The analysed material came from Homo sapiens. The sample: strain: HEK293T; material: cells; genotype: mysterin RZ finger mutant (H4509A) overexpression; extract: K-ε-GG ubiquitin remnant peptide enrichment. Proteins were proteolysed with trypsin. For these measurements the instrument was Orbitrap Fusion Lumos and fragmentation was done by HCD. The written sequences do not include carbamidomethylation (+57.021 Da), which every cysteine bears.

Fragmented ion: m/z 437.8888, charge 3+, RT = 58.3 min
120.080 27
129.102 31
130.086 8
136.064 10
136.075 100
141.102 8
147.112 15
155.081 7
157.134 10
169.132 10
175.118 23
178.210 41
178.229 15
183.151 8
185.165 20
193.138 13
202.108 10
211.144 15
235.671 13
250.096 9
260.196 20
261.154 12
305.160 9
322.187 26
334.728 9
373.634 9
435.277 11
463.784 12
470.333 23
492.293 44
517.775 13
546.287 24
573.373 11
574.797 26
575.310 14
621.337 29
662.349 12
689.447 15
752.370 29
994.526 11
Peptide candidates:
  YPGK[GG]MEGLFR - 99%
Mods: a diglycine remnant of ubiquitin on K4 | Elemental formula: C59H90N16O16S | Calculated mass: 1310.6441 Da | Mass error: +0.3 ppm | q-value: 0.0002 | Stretches of unproven order: P2-G3
Ion assignments:
mz,ion
120.08,imm. F
136.08,imm. Y
155.08,int. PG
175.12,y1
305.16,y2-NH3
322.19,y2
435.28,y3
492.29,y4
574.80,y9++
621.34,y5
752.37,y6
994.53,y7